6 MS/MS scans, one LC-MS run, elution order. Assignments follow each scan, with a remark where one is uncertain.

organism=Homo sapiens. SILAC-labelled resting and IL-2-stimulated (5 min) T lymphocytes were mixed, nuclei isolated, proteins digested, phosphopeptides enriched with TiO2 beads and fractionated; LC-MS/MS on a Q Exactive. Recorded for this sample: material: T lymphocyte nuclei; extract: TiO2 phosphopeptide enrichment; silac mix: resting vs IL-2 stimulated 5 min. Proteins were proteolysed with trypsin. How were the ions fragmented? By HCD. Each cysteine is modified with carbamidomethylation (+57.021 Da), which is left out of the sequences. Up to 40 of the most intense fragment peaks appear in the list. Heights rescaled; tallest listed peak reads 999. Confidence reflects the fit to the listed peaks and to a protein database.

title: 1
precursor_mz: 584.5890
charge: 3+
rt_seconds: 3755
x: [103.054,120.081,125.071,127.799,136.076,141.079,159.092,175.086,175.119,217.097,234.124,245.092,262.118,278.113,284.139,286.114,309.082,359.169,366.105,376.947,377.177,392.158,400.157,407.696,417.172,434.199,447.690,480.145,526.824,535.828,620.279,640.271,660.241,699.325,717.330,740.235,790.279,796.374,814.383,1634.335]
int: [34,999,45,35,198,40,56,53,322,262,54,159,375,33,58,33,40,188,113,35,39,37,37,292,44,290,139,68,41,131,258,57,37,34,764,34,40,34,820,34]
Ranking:
1. FNYGGGNNNPPWGSDR - 0.90
Precursor error: +0.2 ppm; Backbone bonds with an ion: 7 of 15
Labelled peaks: 120.081 [immonium F], 136.076 [immonium Y], 159.092 [immonium W], 175.119 [y1], 234.124 [a2], 245.092 [b2-NH3], 262.118 [b2], 278.113 [int(NY)], 284.139 [int(PW)], 286.114 [int(GNN)], 359.169 [y6++], 377.177 [y3], 392.158 [int(NYGG)], 400.157 [int(GNNN)], 407.696 [y7++], 417.172 [y4-NH3], 434.199 [y4], 620.279 [y5], 640.271 [int(PPWGSD)], 699.325 [y6-H2O], 717.330 [y6], 796.374 [y7-H2O], 814.383 [y7]

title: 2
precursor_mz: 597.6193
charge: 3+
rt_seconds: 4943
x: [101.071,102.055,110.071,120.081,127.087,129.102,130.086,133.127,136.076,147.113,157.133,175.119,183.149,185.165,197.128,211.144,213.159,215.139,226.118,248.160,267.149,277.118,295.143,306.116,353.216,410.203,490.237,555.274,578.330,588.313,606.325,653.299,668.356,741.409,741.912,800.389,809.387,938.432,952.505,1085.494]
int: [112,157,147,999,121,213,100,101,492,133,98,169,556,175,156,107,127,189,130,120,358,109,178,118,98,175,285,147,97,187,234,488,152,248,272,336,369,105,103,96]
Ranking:
1. [+43.0058]-GPPQSPVFEGVYNNSR - 0.90
Precursor error: -1.3 ppm; Backbone bonds with an ion: 7 of 15
Labelled peaks: 101.071 [immonium Q], 102.055 [immonium E], 120.081 [immonium F], 136.076 [immonium Y], 175.119 [y1], 197.128 [int(PV)], 226.118 [int(PQ)], 267.149 [a3], 277.118 [int(FE)], 295.143 [b3], 410.203 [int(PPQS)], 490.237 [y4], 606.325 [int(PPQSPV)], 653.299 [y5], 809.387 [y7], 938.432 [y8], 1085.494 [y9]

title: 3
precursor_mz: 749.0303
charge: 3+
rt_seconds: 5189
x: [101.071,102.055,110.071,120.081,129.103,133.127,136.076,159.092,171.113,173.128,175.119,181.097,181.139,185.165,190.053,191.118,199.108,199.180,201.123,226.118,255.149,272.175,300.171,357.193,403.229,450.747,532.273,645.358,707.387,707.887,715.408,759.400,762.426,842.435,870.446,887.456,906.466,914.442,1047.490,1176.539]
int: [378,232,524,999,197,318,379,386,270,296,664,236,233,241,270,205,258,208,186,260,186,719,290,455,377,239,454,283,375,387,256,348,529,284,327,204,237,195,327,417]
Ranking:
1. WIGLPTNSAQECQNLEVER with an M+1 precursor - 0.90
Backbone bonds with an ion: 10 of 18
Labelled peaks: 101.071 [immonium Q], 102.055 [immonium E], 159.092 [immonium W], 175.119 [y1], 272.175 [a2], 300.171 [b2], 357.193 [b3], 403.229 [y3], 532.273 [y4], 645.358 [y5], 759.400 [y6], 887.456 [y7], 1047.490 [y8], 1176.539 [y9]

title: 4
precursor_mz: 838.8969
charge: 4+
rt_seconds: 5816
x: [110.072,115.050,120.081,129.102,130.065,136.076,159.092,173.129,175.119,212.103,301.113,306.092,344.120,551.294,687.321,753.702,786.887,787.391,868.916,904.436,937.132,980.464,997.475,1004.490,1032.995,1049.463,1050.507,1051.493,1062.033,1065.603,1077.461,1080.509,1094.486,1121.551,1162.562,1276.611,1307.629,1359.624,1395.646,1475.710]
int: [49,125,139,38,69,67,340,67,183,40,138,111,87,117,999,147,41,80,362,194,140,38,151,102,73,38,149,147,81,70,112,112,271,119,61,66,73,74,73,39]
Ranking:
1. [+43.0058]-AGGDAEPRPAEPPAWAGGARPGPGVWDPNWDR - 0.90
Precursor error: +0.8 ppm; Backbone bonds with an ion: 11 of 31
Labelled peaks: 115.050 [b1], 159.092 [immonium W], 175.119 [y1], 212.103 [int(PN)], 301.113 [int(GGDA)], 344.120 [b4], 551.294 [int(PRPAE)], 687.321 [y5], 753.702 [y21+++], 868.916 [y16++], 904.436 [y17++], 937.132 [y26+++], 997.475 [y18++], 1032.995 [y19++], 1077.461 [b11-NH3], 1094.486 [b11], 1359.624 [b14], 1395.646 [y12]

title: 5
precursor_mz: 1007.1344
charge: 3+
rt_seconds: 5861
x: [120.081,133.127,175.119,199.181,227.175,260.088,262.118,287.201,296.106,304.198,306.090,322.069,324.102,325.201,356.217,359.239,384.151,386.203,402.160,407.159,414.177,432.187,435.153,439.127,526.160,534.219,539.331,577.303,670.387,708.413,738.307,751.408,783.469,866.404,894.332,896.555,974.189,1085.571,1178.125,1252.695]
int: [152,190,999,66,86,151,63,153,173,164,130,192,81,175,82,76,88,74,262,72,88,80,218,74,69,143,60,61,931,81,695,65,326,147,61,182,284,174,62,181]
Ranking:
1. CYDSPPSSPEMNNSSINNQLLPVDAIR with an M+1 precursor - 0.65
2. CYDSPPSSPEMNN[+0.9840]SSINNQLLPVDAIR - 0.10
3. CYDSPPSSPEMN[+0.9840]NSSINNQLLPVDAIR - 0.10
Labelled peaks under the best match: 175.119 [y1], 199.181 [int(LL-CO)], 227.175 [int(LL)], 296.106 [a2], 306.090 [b2-H2O], 324.102 [b2], 359.239 [y3], 439.127 [b3], 526.160 [b4], 670.387 [y6], 783.469 [y7], 894.332 [b8], 896.555 [y8], 1252.695 [y11]

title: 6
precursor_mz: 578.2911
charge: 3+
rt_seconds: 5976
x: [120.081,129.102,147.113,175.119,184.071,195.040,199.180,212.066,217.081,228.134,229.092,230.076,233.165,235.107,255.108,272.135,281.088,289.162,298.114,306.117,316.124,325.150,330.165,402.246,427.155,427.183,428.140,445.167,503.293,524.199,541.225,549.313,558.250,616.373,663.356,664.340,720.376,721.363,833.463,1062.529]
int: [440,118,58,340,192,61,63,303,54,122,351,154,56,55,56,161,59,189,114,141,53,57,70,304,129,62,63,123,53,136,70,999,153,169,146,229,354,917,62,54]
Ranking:
1. NNSELLN[+0.9840]NLGNFINR - 0.50
2. NNSELLNN[+0.9840]LGNFINR - 0.40
These differ only in where the modification sits.
Labelled peaks under the best match: 120.081 [immonium F], 175.119 [y1], 212.066 [b2-NH3], 217.081 [int(SE)], 228.134 [int(NL)], 229.092 [b2], 230.076 [int(N[+0.9840]N)], 272.135 [y2-NH3], 289.162 [y2], 298.114 [b3-H2O], 316.124 [b3], 330.165 [int(SEL)], 402.246 [y3], 427.155 [b4-H2O], 428.140 [b4-NH3], 445.167 [b4], 541.225 [b5-NH3], 549.313 [y4], 558.250 [b5], 663.356 [y5], 720.376 [y6], 833.463 [y7], 1062.529 [y9]